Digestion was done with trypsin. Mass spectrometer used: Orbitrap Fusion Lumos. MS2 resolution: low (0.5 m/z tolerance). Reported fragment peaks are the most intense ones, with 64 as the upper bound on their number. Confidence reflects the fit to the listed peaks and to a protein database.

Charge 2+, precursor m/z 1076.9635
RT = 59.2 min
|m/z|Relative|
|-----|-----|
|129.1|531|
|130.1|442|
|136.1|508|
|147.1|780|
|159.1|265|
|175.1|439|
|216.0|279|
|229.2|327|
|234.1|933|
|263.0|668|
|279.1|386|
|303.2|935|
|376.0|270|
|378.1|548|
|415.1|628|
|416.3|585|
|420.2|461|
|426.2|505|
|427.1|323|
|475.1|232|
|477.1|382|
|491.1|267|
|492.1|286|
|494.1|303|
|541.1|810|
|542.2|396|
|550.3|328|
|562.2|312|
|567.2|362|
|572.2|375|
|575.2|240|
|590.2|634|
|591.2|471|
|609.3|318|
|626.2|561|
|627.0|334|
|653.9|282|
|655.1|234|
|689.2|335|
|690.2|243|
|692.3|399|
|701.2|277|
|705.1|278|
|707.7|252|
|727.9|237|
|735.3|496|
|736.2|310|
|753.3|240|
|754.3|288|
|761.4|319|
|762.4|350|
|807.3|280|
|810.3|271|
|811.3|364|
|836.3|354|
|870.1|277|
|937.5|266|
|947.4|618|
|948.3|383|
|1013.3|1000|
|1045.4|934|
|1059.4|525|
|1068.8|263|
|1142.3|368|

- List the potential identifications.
  * YDM(ox)DLVVC(cam)GHHQDFWSK	99%

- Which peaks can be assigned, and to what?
  234.1 y2; 541.1 b4; 147.1 y1; 947.4 y7; 129.1 y1-H2O; 426.2 b3; 735.3 b6-H2O; 420.2 y3; 279.1 b2; 948.3 y7 isotope; 567.2 y4; 736.2 b6-H2O isotope; 810.3 y6; 159.1 imm W; 1068.8 parent-NH3^2; 753.3 b6

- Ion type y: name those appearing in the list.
  y1, y2, y3, y4, y6 and y7.

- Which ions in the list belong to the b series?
  b2, b3, b4 and b6.

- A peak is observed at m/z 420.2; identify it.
  m/z 420.2 is assigned as y3, that is, the last 3 residues (WSK), charge 1+.